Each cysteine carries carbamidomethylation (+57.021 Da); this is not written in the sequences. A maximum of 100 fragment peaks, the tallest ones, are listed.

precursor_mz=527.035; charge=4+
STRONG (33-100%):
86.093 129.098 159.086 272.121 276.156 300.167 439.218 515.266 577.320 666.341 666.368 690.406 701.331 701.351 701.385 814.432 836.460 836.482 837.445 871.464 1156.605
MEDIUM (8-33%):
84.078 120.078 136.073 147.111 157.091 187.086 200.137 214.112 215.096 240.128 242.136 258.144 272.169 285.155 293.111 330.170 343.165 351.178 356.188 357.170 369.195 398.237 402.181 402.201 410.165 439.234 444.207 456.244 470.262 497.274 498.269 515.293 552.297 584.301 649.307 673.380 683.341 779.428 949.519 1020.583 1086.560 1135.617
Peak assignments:
136.073: Y immonium
147.111: y1
258.144: b5(2+)
272.121: int. GVD
276.156: y2
285.155: int. GLN
293.111: int. YE
300.167: int. LW
351.178: b6(2+)
398.237: int. LGLN
402.201: b4
439.218: y3
497.274: b5-H2O
552.297: y4
649.307: y5-NH3
666.341: y5
683.341: b6-H2O
701.351: b6
779.428: y6
814.432: b7
836.460: y7
871.464: b8
949.519: y8
1020.583: y9
1135.617: y10
1156.605: b11
Best hit: KGTDLWLGVDALGLNIYEK (prob. 0.99)
PTMs: none
Formula: C97H153N23O29
Calculated mass: 2104.1205 Da
Intensity explained: 47%
Bond coverage: 15 of 18
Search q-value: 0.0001
Source protein: Ezrin (EZR, P15311)
Neutral mass: 2104.111 Da
Residues the ladder does not order: K1-D4

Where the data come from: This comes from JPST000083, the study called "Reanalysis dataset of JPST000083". The sample was sourced from Homo sapiens. Deep proteome profiling of a human induced pluripotent stem cell line by single-shot LC-MS/MS on a two-meter monolithic silica C18 capillary column without prefractionation. there are no experimental groups. Recorded for this sample: strain: 414C2 induced pluripotent stem cell line; material: cells. The protease here was trypsin. Run on TripleTOF 5600.